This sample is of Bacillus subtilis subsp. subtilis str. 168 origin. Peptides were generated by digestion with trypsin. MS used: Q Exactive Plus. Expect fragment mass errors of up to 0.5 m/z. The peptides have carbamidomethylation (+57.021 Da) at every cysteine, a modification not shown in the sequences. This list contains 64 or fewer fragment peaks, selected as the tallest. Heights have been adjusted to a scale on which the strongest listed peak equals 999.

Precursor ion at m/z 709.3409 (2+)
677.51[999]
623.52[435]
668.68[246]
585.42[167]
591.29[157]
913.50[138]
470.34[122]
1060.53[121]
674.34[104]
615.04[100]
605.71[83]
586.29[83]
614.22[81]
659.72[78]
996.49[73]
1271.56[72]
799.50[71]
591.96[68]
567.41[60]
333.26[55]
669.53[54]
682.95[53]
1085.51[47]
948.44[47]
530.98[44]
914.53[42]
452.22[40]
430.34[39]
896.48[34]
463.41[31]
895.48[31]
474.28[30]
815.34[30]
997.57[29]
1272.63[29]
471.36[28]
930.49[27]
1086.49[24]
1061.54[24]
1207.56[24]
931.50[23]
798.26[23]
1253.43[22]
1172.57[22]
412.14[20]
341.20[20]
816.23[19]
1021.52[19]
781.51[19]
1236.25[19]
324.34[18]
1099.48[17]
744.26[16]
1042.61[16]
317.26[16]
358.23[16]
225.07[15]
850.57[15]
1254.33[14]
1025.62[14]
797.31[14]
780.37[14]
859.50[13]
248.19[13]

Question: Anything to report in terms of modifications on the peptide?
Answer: Yes, the peptide is modified: oxidation on M5.

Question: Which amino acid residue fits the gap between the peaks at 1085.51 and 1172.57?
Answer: With a residue mass of 87.03, serine (S) matches the gap of 87.06.

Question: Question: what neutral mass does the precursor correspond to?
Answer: With 1.00728 as the proton mass, (m/z − 1.00728) × 2 = 1416.667 Da.

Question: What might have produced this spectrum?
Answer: TAGQM(ox)NTIDHSVK
P(correct): 99%

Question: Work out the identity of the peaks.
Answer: [(333.26, "y3"), (341.20, "b4-17"), (358.23, "b4"), (452.22, "y4-18"), (470.34, "y4"), (471.36, "y4 isotope"), (530.98, "y9(2+)"), (567.41, "y5-18"), (585.42, "y5"), (586.29, "y5 isotope"), (591.29, "a6"), (623.52, "y11(2+)"), (781.51, "y7-18"), (799.50, "y7"), (815.34, "b8-18"), (816.23, "b8-18 isotope"), (895.48, "y8-18"), (896.48, "y8-17"), (913.50, "y8"), (914.53, "y8 isotope"), (930.49, "b9-18"), (948.44, "b9"), (1060.53, "y9"), (1061.54, "y9 isotope"), (1085.51, "b10"), (1086.49, "b10 isotope"), (1172.57, "b11"), (1271.56, "b12"), (1272.63, "b12 isotope")]